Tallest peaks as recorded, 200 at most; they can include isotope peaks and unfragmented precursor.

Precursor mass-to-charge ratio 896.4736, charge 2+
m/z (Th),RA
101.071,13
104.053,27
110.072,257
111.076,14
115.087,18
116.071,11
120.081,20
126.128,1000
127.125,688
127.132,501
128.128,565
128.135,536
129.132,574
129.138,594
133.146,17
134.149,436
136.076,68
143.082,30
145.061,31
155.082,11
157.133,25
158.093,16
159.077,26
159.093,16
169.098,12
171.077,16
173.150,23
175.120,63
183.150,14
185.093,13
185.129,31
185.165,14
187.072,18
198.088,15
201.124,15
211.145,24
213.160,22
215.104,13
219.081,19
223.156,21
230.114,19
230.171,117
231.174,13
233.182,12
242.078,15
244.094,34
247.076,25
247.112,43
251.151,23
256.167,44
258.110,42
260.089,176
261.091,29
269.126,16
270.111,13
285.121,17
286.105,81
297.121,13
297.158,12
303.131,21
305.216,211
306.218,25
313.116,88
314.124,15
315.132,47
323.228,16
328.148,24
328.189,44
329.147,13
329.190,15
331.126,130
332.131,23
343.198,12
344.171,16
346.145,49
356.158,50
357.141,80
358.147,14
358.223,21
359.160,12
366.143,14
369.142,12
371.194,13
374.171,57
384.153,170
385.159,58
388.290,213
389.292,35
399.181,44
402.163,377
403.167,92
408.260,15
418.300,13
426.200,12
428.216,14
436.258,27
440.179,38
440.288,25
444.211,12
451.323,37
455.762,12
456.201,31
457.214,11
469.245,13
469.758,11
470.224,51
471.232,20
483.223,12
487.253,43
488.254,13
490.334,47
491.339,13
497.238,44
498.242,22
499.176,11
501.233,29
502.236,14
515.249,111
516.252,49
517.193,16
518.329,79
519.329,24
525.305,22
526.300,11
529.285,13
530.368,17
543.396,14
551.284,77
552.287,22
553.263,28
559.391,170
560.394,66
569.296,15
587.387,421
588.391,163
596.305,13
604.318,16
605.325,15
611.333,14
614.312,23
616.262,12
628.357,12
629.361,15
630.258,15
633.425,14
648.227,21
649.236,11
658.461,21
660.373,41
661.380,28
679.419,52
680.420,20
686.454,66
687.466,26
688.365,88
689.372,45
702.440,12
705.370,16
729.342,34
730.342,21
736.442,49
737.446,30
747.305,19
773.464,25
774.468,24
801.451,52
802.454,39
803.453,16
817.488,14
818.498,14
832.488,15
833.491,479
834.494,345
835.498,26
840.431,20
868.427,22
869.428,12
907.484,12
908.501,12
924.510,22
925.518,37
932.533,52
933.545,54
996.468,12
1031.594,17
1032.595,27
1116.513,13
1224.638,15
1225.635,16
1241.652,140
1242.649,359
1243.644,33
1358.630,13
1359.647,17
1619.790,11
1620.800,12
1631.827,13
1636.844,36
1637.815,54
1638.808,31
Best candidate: [+304.2071]-MDPGYPAQGPLWR
How sure: 90%
Mods: a TMTpro tag on the N-terminus
Chemical formula: C76[13C]7H123N19[15N]2O21S
Calculated mass: 1790.9099 Da
Precursor error: +12.7 ppm
Protein: Matrix metalloproteinase-17 (Mmp17, Q9R0S3)
Taxon: Mus musculus
Measured neutral mass: 1790.933 Da
Order taken from the database: P3-G4, P6-Q8, G9-W12
Annotated peaks: 101.071 [imm(Q)] | 104.053 [imm(M)] | 126.128 [tag reporter] | 127.125 [tag reporter] | 127.132 [tag reporter] | 128.128 [tag reporter] | 128.135 [tag reporter] | 129.132 [tag reporter] | 129.138 [tag reporter] | 133.146 [tag reporter] | 134.149 [tag reporter] | 136.076 [imm(Y)] | 158.093 [y1-NH3] | 159.093 [imm(W)] | 175.120 [y1] | 305.216 [tag ion] | 306.218 [tag ion 13C] | 344.171 [y2-NH3] | 408.260 [a1] | 436.258 [b1] | 551.284 [b2] | 552.287 [b2 13C] | 611.333 [y5-NH3] | 628.357 [y5] | 705.370 [b4] | 840.431 [a5] | 868.427 [b5] | 869.428 [b5 13C] | 907.484 [y8-NH3] | 924.510 [y8] | 1224.638 [y11-NH3] | 1225.635 [y11-NH3 13C] | 1241.652 [y11]

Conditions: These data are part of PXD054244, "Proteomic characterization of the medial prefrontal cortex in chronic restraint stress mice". Sample from Mus musculus. Sample details: material: medial prefrontal cortex. Digestion: trypsin. Mass spectrometer: Orbitrap Fusion Lumos.